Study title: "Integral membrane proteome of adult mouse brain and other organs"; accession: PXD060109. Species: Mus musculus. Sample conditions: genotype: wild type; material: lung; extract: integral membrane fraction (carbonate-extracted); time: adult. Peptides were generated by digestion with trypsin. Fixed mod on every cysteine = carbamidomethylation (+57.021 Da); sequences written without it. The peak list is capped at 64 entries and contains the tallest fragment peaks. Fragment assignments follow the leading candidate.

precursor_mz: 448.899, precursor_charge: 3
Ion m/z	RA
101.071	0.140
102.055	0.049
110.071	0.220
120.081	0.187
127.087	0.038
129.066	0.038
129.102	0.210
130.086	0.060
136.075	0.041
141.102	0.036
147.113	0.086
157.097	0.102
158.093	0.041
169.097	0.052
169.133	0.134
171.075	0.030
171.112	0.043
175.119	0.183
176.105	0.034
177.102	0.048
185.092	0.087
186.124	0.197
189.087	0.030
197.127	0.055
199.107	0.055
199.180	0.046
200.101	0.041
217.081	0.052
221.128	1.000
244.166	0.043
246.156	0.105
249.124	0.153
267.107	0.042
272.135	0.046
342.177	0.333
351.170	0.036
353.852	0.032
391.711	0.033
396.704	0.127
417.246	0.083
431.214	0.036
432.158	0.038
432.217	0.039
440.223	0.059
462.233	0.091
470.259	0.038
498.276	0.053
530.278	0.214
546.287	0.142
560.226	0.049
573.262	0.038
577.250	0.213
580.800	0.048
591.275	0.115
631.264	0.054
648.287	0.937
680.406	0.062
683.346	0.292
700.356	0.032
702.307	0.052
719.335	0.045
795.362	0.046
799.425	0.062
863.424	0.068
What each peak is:
E immonium: 102.055
y1-H2O: 129.102
y1-NH3: 130.086
y1: 147.113
a2: 157.097
b2: 185.092
y2: 244.166
y9 3+: 353.852
y7 2+: 432.217
y9-CH4SO 2+: 498.276
y9 2+: 530.278
y10 2+: 580.800
b11-NH3 2+: 591.275
y7-CH4SO: 799.425
y7: 863.424
Top hit: SPTPVTM(ox)EKNPK (fairly high)
Modified residues: oxidation on M7
Calculated monoisotopic mass: 1343.6755 Da
Matched intensity: 18%
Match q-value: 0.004
Protein match: Transmembrane protein 100 (Tmem100, Q9CQG9)
Measured neutral mass: 1343.675 Da